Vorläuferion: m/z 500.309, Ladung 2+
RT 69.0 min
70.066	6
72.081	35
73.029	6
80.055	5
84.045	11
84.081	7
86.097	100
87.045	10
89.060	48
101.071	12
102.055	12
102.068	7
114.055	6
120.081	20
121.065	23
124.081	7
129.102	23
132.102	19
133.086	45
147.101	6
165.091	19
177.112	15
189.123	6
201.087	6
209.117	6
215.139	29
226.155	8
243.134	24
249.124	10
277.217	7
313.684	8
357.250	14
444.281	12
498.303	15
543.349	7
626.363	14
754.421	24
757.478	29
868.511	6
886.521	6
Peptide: LETLVSPKL (confidence 99%)
PTMs: none; Theoretical neutral mass: 998.6012 Da; Explained intensity: 48%; Taxon: Homo sapiens; Observed mass: 998.603 Da; Residues the ladder does not order: T3-L4, P7-K8
Fragment matches: Imm-P = 70.066; Imm-V = 72.081; Imm-E-H2O = 84.045; Imm-K-NH3 = 84.081; Imm-L/I = 86.097; Imm-E = 102.055; y1 = 132.102; a2 = 215.139; internal-PK = 226.155; b2 = 243.134; y3 = 357.250; y4 = 444.281; y5 = 543.349; y7 = 757.478; b8 = 868.511; y8 = 886.521

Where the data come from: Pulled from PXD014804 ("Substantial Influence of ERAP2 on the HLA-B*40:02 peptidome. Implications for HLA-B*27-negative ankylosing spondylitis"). The analysed material came from Homo sapiens. The sample: strain: HMy2.C1R transfected with HLA-B*40:02; material: B lymphoblastoid cells; extract: HLA class I-bound peptides (W6/32 immunoaffinity, acid elution). No digest: the peptides were measured without adding a protease. MS/MS on Q Exactive, fragmentation by HCD.